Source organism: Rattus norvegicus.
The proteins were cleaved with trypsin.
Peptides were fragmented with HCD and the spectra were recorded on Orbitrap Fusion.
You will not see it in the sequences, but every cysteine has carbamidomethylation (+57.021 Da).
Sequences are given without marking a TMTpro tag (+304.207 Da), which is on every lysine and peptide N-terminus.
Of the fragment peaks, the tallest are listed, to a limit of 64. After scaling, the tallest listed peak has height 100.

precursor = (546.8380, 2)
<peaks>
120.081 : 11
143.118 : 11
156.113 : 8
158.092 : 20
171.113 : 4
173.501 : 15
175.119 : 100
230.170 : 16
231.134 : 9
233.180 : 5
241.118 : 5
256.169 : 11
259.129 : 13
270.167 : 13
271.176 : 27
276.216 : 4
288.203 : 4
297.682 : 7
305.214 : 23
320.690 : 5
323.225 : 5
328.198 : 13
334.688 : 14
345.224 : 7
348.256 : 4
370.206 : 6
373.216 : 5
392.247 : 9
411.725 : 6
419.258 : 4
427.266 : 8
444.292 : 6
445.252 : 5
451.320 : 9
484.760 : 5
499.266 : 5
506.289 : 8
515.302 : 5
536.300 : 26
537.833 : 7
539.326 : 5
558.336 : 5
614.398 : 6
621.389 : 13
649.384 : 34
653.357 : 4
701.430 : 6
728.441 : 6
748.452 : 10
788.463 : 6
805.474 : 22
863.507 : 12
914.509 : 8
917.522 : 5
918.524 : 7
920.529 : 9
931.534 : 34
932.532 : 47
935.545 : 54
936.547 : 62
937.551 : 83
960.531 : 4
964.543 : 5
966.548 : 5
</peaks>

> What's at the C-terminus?
R = arginine.

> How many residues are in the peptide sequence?
Residues: 8.

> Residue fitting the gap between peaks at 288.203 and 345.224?
The peaks are 57.021 apart, matching glycine (G) with residue mass 57.021.

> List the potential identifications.
SSGIVGIR, probability 99%

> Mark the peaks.
158.09 y1-NH3 | 175.12 y1 | 271.18 y2-NH3 | 288.20 y2 | 305.21 tag ion | 328.20 y3-NH3 | 345.22 y3 | 392.25 b1 | 427.27 y4-NH3 | 444.29 y4 | 536.30 b3 | 537.83 parent-H2O(2+) | 614.40 y6 | 621.39 a4 | 649.38 b4 | 701.43 y7 | 748.45 b5 | 805.47 b6

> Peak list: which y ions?
y1, y2, y3, y4, y6 and y7.

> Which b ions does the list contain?
b1, b3, b4, b5 and b6.